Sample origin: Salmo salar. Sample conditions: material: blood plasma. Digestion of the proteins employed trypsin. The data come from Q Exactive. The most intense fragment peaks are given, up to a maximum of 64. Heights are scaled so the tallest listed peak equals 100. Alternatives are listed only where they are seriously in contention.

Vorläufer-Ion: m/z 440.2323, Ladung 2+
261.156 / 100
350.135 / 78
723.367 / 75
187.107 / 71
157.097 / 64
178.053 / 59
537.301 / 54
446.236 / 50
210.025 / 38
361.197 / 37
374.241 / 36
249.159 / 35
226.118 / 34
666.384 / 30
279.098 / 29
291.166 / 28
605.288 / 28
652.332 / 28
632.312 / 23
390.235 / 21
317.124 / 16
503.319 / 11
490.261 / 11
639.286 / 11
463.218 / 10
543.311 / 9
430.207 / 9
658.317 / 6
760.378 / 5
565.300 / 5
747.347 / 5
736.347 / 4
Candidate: GVADYLNK (99%)
PTMs: none; Formula: C39H62N10O13; Theoretical neutral mass: 878.4498 Da; Share of listed intensity explained: 44%; Bonds covered: 5 of 7; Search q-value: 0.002; Protein match: Fibrinogen gamma chain (fgg, A0A1S3RF10); Location: 46-53; Species: Salmo salar; Neutral mass: 878.450 Da; Stretches of unproven order: G1-V2, N7-K8
Explained peaks: 261.16 [y2], 350.14 [ADY internal], 723.37 [y6], 157.10 [b2], 537.30 [y4], 374.24 [y3], 652.33 [y5], 463.22 [ADYL internal]